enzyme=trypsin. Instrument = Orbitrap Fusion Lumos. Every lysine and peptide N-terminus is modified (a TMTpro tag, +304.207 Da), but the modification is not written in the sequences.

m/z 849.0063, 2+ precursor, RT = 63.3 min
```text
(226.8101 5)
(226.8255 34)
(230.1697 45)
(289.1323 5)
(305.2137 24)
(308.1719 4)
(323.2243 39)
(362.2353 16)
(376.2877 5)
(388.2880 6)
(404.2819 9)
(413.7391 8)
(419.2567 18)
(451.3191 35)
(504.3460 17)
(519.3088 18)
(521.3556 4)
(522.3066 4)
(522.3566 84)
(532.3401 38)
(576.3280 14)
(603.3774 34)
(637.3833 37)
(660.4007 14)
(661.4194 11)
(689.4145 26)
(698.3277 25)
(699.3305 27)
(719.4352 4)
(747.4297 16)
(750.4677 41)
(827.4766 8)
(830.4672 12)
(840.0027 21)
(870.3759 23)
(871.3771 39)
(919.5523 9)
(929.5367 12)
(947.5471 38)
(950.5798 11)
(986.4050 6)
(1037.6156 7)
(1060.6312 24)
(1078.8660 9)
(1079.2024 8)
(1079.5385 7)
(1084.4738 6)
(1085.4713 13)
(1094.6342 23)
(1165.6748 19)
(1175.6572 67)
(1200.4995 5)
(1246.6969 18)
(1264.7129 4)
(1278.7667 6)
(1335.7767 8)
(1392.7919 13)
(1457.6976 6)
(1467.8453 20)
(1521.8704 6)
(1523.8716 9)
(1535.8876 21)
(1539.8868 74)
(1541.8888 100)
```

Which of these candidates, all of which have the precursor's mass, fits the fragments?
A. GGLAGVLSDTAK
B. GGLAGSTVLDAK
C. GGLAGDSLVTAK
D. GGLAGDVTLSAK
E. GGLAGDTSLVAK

Best fit: B
Matches (b and y ions) = 15 for A, 21 for B, 15 for C, 15 for D and 15 for E.

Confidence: 0.99
Assigned peaks: 305.2137 = intact tag, 362.2353 = b1, 419.2567 = b2, 451.3191 = y1, 504.3460 = a3, 519.3088 = y7(2+), 522.3566 = y2, 532.3401 = b3, 603.3774 = b4, 637.3833 = y3, 660.4007 = b5, 719.4352 = a6, 747.4297 = b6, 750.4677 = y4, 830.4672 = b7-H2O, 840.0027 = prec-H2O(2+), 919.5523 = a8, 929.5367 = b8-H2O, 947.5471 = b8, 950.5798 = y6, 1037.6156 = y7, 1060.6312 = b9, 1094.6342 = y8, 1165.6748 = y9, 1175.6572 = b10, 1246.6969 = b11, 1278.7667 = y10, 1335.7767 = y11